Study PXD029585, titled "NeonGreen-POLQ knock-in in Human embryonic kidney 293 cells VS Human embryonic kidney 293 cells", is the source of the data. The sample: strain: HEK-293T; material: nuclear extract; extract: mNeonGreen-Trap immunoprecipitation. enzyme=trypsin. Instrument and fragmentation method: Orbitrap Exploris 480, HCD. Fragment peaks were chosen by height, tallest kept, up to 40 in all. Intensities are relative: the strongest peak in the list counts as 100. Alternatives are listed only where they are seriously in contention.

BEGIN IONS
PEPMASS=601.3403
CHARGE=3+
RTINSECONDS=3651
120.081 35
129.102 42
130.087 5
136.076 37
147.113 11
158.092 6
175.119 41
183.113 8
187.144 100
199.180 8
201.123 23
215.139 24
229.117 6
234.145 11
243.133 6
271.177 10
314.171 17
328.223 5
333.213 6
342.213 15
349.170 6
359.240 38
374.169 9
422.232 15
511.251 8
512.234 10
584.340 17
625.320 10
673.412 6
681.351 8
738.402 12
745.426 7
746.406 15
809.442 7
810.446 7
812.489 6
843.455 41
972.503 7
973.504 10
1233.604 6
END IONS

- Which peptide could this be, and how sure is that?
  TILLKENFPGENIVSK [99%]

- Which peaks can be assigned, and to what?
  120.081 (imm. F), 129.102 (y1-H2O), 130.087 (y1-NH3), 147.113 (y1), 187.144 (a2), 215.139 (b2), 234.145 (y2), 328.223 (b3), 333.213 (y3), 422.232 (y8 2+), 511.251 (PGENI internal), 681.351 (y12 2+), 746.406 (y7), 812.489 (b7), 843.455 (y8), 973.504 (y9-NH3), 1233.604 (y11)
Further peaks fit a co-eluting peptide: EVYALLYSDK [z=2] - 229.117 (b2), 349.170 (y3), 512.234 (y4), 625.320 (y5), 738.402 (y6), 809.442 (y7), 972.503 (y8)